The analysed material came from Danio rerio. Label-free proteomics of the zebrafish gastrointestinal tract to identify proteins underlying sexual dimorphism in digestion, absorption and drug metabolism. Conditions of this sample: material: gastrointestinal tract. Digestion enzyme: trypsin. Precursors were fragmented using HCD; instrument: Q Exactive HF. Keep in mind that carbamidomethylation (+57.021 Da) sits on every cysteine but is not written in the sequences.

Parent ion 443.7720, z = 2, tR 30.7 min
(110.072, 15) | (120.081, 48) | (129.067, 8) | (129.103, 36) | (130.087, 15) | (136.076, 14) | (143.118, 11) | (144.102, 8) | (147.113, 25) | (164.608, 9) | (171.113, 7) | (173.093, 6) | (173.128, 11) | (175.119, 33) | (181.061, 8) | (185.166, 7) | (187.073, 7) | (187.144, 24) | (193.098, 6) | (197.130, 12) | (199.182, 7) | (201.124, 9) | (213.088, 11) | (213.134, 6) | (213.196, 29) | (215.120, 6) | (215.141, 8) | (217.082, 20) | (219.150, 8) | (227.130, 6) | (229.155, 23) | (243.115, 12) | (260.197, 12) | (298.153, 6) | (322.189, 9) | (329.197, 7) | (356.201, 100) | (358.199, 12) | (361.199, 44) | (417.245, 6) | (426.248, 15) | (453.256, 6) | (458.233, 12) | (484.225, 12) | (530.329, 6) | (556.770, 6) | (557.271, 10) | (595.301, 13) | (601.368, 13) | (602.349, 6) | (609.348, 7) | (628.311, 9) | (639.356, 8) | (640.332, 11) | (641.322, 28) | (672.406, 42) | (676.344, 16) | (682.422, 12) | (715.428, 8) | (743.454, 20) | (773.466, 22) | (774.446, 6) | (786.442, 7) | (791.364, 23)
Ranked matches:
#1 ITAALLER [0.99]
Mods: none; Formula: C39H71N11O12; Matched intensity: 17%; Backbone bonds with an ion: 6 of 7; Protein match: Disco-interacting protein 2 homolog B-A (dip2ba, Q6NVJ5); Protein's organism: Danio rerio; Neutral mass: 885.529 Da; Order taken from the database: L6-E7
Peaks accounted for:
(110.072, 15) unassigned | (120.081, 48) unassigned | (129.067, 8) unassigned | (129.103, 36) unassigned | (130.087, 15) unassigned | (136.076, 14) unassigned | (143.118, 11) unassigned | (144.102, 8) unassigned | (147.113, 25) unassigned | (164.608, 9) unassigned | (171.113, 7) unassigned | (173.093, 6) unassigned | (173.128, 11) unassigned | (175.119, 33) y1 | (181.061, 8) unassigned | (185.166, 7) unassigned | (187.073, 7) unassigned | (187.144, 24) a2 | (193.098, 6) unassigned | (197.130, 12) b2-H2O | (199.182, 7) unassigned | (201.124, 9) unassigned | (213.088, 11) unassigned | (213.134, 6) unassigned | (213.196, 29) unassigned | (215.120, 6) unassigned | (215.141, 8) b2 | (217.082, 20) unassigned | (219.150, 8) unassigned | (227.130, 6) unassigned | (229.155, 23) unassigned | (243.115, 12) unassigned | (260.197, 12) unassigned | (298.153, 6) unassigned | (322.189, 9) unassigned | (329.197, 7) unassigned | (356.201, 100) unassigned | (358.199, 12) unassigned | (361.199, 44) unassigned | (417.245, 6) y3 | (426.248, 15) unassigned | (453.256, 6) unassigned | (458.233, 12) unassigned | (484.225, 12) unassigned | (530.329, 6) y4 | (556.770, 6) unassigned | (557.271, 10) unassigned | (595.301, 13) unassigned | (601.368, 13) y5 | (602.349, 6) unassigned | (609.348, 7) unassigned | (628.311, 9) unassigned | (639.356, 8) unassigned | (640.332, 11) unassigned | (641.322, 28) unassigned | (672.406, 42) y6 | (676.344, 16) unassigned | (682.422, 12) unassigned | (715.428, 8) unassigned | (743.454, 20) unassigned | (773.466, 22) y7 | (774.446, 6) unassigned | (786.442, 7) unassigned | (791.364, 23) unassigned